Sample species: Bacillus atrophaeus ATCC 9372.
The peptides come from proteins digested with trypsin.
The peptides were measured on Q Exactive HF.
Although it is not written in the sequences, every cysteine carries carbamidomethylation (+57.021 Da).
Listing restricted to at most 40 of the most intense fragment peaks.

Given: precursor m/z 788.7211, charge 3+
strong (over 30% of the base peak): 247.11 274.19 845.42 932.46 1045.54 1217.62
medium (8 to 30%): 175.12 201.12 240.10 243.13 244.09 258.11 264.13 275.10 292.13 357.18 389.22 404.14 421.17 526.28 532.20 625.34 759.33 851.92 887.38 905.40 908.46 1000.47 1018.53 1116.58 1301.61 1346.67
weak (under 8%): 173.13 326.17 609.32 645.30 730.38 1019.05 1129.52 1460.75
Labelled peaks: 175.12 [y1] | 274.19 [y2] | 389.22 [y3] | 526.28 [y4] | 625.34 [y5] | 845.42 [y7] | 932.46 [y8] | 1045.54 [y9] | 1116.58 [y10] | 1217.62 [y11] | 609.32 [y11^2] | 1346.67 [y12] | 730.38 [y13^2] | 851.92 [y16^2] | 908.46 [y17^2] | 292.13 [b2] | 421.17 [b3] | 905.40 [b8] | 275.10 [b2-NH3] | 404.14 [b3-NH3] | 532.20 [b4-NH3] | 759.33 [b6-H2O] | 887.38 [b8-H2O] | 1000.47 [b9-H2O] | 1129.52 [b10-H2O] | 1301.61 [b12-H2O] | 264.13 [a2] | 173.13 [int IS-CO] | 201.12 [int IS] | 240.10 [int EQ-H2O] | 243.13 [int IE] | 244.09 [int DGA] | 258.11 [int EQ] | 357.18 [int QID]
Proposed sequence: QYEQIDGAIETAISGYVHDVR
Posterior probability: 99%
Chemical formula: C103H158N28O36 | Calculated mass: 2363.1394 Da | Matched intensity: 91% | Cleavages seen: 16 of 20 | From protein: 3-methyl-2-oxobutanoate hydroxymethyltransferase (panB, A0ABM5LXV9) | Location: 232-252 | Residues whose order the peaks leave open: Q1-Y2, D6-A8, G15-Y16